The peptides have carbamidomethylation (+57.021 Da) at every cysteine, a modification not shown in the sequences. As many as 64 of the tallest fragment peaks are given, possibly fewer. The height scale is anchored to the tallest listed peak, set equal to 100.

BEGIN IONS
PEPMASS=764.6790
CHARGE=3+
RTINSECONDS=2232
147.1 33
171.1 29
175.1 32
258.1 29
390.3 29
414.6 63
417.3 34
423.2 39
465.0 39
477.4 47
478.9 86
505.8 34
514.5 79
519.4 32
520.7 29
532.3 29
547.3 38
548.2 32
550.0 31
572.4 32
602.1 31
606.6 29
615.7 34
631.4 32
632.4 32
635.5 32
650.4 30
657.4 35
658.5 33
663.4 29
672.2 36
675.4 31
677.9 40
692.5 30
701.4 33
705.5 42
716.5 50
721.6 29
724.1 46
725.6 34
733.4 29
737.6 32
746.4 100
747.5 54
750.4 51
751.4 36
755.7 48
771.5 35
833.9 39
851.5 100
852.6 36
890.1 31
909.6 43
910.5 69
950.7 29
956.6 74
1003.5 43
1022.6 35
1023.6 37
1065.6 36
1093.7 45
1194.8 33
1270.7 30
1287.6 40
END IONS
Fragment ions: 147.1: y1, 390.3: y4, 477.4: y5, 750.4: y8, 851.5: y9, 950.7: y10, 1065.6: y11, 1194.8: y12, 657.4: b5, 771.5: b7, 956.6: b9, 478.9: b9^2, 514.5: b10^2, 550.0: b11^2, 672.2: b13^2, 721.6: b14^2, 852.6: y9+i
Putative peptide: CHVM[+15.9949]LGGGQAAEDVTTTASGEGK (0.99)
Modified residues: oxidation on M4
Molecular formula: C91H150N28O37S2
Precursor mass error: -0.3 ppm
Intensity explained: 31%
From protein: Eukaryotic translation initiation factor 3 subunit I (TGME49_289830, A0A125YIM1)
Protein positions: 252-274
Protein's organism: Toxoplasma gondii
Measured neutral mass: 2291.015 Da

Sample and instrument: Source species: Toxoplasma gondii. Protease: trypsin. Data were collected on Orbitrap Eclipse. The fragment scans are low resolution (about ±0.5 m/z).